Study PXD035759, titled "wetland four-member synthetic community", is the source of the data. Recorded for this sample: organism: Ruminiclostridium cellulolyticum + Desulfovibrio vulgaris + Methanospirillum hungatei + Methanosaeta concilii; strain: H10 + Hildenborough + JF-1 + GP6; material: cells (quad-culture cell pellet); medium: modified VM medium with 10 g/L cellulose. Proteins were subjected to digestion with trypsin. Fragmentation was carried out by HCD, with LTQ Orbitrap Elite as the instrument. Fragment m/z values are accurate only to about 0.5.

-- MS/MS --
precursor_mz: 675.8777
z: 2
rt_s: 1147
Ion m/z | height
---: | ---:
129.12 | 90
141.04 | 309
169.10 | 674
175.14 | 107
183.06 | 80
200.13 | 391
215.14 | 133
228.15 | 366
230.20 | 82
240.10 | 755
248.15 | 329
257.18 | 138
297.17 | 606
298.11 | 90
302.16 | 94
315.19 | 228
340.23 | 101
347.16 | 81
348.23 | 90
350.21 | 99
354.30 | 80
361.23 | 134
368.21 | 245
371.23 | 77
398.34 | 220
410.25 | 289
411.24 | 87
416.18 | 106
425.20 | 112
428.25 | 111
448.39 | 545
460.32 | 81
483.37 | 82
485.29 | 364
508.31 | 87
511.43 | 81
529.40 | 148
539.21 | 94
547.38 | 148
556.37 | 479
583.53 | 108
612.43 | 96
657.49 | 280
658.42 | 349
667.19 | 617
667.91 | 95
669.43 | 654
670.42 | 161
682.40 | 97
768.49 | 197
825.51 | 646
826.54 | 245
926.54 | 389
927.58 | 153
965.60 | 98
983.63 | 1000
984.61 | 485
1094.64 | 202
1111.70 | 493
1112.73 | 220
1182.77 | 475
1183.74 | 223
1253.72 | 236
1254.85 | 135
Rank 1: PAAQGTGVIAGGPVR
Estimated confidence: confident, 99%
Molecular formula: C58H99N19O18; Calculated monoisotopic mass: 1349.7415 Da; Mass error: -0.5 ppm; Cleavages seen: 13 of 14; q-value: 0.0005; Protein's organism: Ruminiclostridium cellulolyticum; Measured neutral mass: 1349.741 Da; Order not fixed by the main ion series: P13-V14
Annotation: a2 (141.04), b2 (169.10), y1 (175.14), b3 (240.10), y2-NH3 (257.18), a4 (340.23), b4-H2O (350.21), y3-NH3 (354.30), b4 (368.21), y3 (371.23), y4-H2O (410.25), b5 (425.20), y4 (428.25), y5 (485.29), b6-H2O (508.31), y6 (556.37), prec-H2O++ (667.19), y7 (669.43), y7 M+1 (670.42), b8 (682.40), y8 (768.49), y9 (825.51), y9 M+1 (826.54), y10 (926.54), y10 M+1 (927.58), y11-H2O (965.60), y11 (983.63), y11 M+1 (984.61), y12-NH3 (1094.64), y12 (1111.70), y12 M+1 (1112.73), y13 (1182.77), y13 M+1 (1183.74), y14 (1253.72), y14 M+1 (1254.85)